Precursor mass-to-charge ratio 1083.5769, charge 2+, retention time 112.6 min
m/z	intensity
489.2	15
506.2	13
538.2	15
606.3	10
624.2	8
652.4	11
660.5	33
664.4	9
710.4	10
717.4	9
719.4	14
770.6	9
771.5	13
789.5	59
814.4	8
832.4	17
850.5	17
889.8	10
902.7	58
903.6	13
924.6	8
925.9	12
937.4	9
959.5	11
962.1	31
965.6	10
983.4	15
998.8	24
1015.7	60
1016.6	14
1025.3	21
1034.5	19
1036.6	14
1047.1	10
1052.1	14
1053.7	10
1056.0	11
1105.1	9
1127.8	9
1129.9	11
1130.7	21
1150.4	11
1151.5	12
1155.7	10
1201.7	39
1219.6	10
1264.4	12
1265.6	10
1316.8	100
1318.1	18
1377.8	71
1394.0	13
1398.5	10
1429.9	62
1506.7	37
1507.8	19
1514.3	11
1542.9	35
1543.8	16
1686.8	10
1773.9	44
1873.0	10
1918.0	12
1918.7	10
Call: FTPDYIIDADLIEPAVVFK [high]
Error: +4.4 ppm | Bonds covered: 12 of 18 | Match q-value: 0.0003 | Source protein: Lipoprotein (mhp336, Q600W8) | Residues: 187-205
Assigned peaks:
489.2	15	?
506.2	13	?
538.2	15	?
606.3	10	b5-H2O
624.2	8	b5
652.4	11	?
660.5	33	y6
664.4	9	?
710.4	10	?
717.4	9	?
719.4	14	b6-H2O
770.6	9	?
771.5	13	y7-H2O
789.5	59	y7
814.4	8	?
832.4	17	?
850.5	17	b7
889.8	10	?
902.7	58	y8
903.6	13	y8 isotope
924.6	8	?
925.9	12	?
937.4	9	a8
959.5	11	y17++
962.1	31	?
965.6	10	b8
983.4	15	?
998.8	24	?
1015.7	60	y9
1016.6	14	y9 isotope
1025.3	21	?
1034.5	19	?
1036.6	14	b9
1047.1	10	?
1052.1	14	?
1053.7	10	?
1056.0	11	?
1105.1	9	?
1127.8	9	?
1129.9	11	?
1130.7	21	y10
1150.4	11	?
1151.5	12	b10
1155.7	10	?
1201.7	39	y11
1219.6	10	?
1264.4	12	?
1265.6	10	?
1316.8	100	y12
1318.1	18	?
1377.8	71	b12
1394.0	13	?
1398.5	10	?
1429.9	62	y13
1506.7	37	b13
1507.8	19	b13 isotope
1514.3	11	?
1542.9	35	y14
1543.8	16	y14 isotope
1686.8	10	?
1773.9	44	b16
1873.0	10	b17
1918.0	12	y17
1918.7	10	?

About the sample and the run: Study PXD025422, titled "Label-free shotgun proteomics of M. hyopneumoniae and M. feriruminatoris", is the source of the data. The study covers Mesomycoplasma hyopneumoniae 232 and Mycoplasma feriruminatoris. Experimental condition: strain: 232; material: cells; medium: Hayflick medium without glucose with 0.5% sodium pyruvate; time: 48 h growth. Protein cleavage by trypsin. Spectra were acquired by CID fragmentation; the instrument was LTQ Orbitrap Velos. Fragment tolerance: 0.5 m/z.